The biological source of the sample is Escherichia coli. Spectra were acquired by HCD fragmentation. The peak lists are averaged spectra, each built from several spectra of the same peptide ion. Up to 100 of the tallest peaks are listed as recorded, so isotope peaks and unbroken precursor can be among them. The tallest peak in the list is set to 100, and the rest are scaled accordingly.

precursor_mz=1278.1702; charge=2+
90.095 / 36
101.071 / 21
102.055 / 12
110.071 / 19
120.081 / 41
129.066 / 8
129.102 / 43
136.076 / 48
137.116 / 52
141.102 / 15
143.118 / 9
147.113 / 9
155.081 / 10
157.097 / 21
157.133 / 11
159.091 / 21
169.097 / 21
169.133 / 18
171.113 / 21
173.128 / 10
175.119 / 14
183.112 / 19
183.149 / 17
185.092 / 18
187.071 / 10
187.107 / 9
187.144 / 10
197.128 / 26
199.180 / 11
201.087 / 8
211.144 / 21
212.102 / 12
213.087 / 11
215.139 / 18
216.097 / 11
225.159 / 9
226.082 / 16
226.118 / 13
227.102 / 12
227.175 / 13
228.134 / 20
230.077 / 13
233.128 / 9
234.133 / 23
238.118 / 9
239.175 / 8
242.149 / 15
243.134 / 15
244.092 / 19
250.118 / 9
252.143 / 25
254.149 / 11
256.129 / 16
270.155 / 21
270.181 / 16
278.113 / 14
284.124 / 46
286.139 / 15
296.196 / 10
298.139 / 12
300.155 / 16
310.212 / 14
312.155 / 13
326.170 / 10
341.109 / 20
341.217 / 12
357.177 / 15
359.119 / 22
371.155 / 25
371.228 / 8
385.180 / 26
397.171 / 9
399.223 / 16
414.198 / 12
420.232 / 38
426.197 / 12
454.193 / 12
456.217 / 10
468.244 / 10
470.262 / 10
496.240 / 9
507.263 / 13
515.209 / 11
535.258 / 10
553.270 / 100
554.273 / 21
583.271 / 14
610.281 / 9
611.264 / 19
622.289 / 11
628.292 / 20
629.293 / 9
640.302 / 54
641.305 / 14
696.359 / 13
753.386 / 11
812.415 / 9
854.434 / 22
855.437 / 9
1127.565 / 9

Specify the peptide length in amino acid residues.
24 residues.

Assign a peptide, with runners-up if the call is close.
LGVENDIALLNYLSSVTLSPADK(+8.01)D
Confidence: 0.99

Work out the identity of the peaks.
- y2+, 270.155
- y3+, 385.180
- y4+, 456.217
- y5+, 553.270
- y6+, 640.302
- y7+, 753.386
- y8+, 854.434
- y11+, 1127.565
- b2+, 171.113
- b3+, 270.181
- b4+, 399.223
- b6+, 628.292
- b8+, 812.415
- y2-H2O+, 252.143
- y5-H2O+, 535.258
- y6-H2O+, 622.289
- b5-NH3+, 496.240
- b6-H2O+, 610.281
- b6-NH3+, 611.264
- a2+, 143.118
- a4+, 371.228
- int SPA-H2O, 238.118
- int SPA, 256.129
- int PAD, 284.124
- int GVE, 286.139
- int DIA, 300.155
- int END-H2O, 341.109
- int LLN, 341.217
- int END, 359.119
- int SPAD, 371.155
- int NDIA, 414.198
- int PADK(+8.01), 420.232
- Imm-E, 102.055
- Imm-Y, 136.076
- y5+ M+1, 554.273
- b6+ M+1, 629.293
- y6+ M+1, 641.305
- y8+ M+1, 855.437

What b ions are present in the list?
b2, b3, b4, b6 and b8.

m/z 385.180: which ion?
Assignment for m/z 385.180: y3+, i.e. the last 3 residues (DKD), charge 1+.